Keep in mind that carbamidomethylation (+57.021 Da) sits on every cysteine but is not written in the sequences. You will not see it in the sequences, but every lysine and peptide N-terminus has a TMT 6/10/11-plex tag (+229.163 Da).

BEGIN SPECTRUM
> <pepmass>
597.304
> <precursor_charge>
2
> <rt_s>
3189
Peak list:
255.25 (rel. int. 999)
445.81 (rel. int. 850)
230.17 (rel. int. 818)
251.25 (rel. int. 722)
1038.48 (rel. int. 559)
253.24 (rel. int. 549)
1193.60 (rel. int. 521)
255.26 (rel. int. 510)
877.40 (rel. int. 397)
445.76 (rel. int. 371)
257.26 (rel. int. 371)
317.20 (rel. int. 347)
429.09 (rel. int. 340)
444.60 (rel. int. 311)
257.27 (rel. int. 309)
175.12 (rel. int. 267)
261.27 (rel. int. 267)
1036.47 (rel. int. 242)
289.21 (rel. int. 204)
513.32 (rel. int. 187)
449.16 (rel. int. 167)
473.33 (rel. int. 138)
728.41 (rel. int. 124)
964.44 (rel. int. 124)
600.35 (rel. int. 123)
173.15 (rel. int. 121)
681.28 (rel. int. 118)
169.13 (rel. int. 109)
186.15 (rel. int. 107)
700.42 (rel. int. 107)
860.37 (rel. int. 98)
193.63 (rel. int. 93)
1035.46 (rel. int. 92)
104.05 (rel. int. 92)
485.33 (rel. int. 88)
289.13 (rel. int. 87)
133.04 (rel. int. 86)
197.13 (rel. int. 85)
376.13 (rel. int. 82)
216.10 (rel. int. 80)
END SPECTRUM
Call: SPVSQCMR [near certain, 99%]
PTMs: only the fixed ones; Bond coverage: 5 of 7; Species: Cyprinodon variegatus; Observed mass: 1192.593 Da
Peak assignments:
ion	m/z
imm(M)	104.05
imm(C(cam))	133.04
y1	175.12
cleaved tag	230.17
y2-NH3	289.13
a1	289.21
b1	317.20
int(SQC)	376.13
y3-NH3	449.16
a3	485.33
b3	513.32
b4	600.35
y5	681.28
a5	700.42
b5	728.41
y7-NH3	860.37
y7	877.40
precursor	1193.60

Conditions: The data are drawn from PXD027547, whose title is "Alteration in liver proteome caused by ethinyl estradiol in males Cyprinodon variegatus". The sample under study is from Cyprinodon variegatus. Recorded for this sample: run type: fraction series; material: liver; sex: male; TMT mix: 5 ethinyl estradiol 100 ng/L pools and 5 solvent control (DMSO) pools; time: 7 days exposure. The peptides come from proteins digested with trypsin. Acquired on LTQ Orbitrap Elite.